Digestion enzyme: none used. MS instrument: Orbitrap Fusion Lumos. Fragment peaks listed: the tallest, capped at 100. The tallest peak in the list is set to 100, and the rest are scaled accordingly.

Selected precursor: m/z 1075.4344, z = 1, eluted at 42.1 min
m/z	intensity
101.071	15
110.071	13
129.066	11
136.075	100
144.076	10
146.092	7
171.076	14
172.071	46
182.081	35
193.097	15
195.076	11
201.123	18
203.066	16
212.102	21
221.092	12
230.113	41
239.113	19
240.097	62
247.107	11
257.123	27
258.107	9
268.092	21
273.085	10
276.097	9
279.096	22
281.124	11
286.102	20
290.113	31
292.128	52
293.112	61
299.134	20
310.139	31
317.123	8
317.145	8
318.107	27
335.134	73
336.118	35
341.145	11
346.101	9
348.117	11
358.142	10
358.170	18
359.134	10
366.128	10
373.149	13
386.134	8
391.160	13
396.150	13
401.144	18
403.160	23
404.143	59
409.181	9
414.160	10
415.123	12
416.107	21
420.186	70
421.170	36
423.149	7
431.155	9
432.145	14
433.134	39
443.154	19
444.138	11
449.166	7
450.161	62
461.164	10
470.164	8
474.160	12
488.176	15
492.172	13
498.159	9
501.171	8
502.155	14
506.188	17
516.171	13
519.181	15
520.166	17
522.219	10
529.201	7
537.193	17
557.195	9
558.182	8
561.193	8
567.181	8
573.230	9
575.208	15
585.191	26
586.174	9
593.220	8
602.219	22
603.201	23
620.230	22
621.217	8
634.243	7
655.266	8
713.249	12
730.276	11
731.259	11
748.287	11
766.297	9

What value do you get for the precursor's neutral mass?
The neutral mass is 1074.427 Da, from (m/z − 1.00728) × 1.

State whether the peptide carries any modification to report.
No.

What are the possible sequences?
1) NGYDSTQQY [almost certain]

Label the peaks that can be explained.
182.081 y1 +Y, 310.139 y2 +Q, 172.071 b2 +NG, 335.134 b3 +Y, 450.161 b4 +D, 537.193 b5 +S, 766.297 b7 +TQ, 292.128 y2-H2O, 420.186 y3-H2O, 522.219 y4-NH3, 433.134 b4-NH3, 519.181 b5-H2O, 520.166 b5-NH3, 620.230 b6-H2O, 621.217 b6-NH3, 748.287 b7-H2O, 144.076 a2, 299.134 internal STQ-H2O, 317.145 internal STQ, 336.118 internal GYD, 348.117 internal YDS-H2O, 358.170 internal TQQ, 366.128 internal YDS, 423.149 internal GYDS, 101.071 immonium Q, 136.075 immonium Y

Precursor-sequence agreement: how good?
The theoretical value, m/z 1075.4327, yields a relative error of +1.6 ppm.

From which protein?
Probable ATP-dependent RNA helicase DDX5 (DDX5, P17844, Homo sapiens), residues 569 to 577.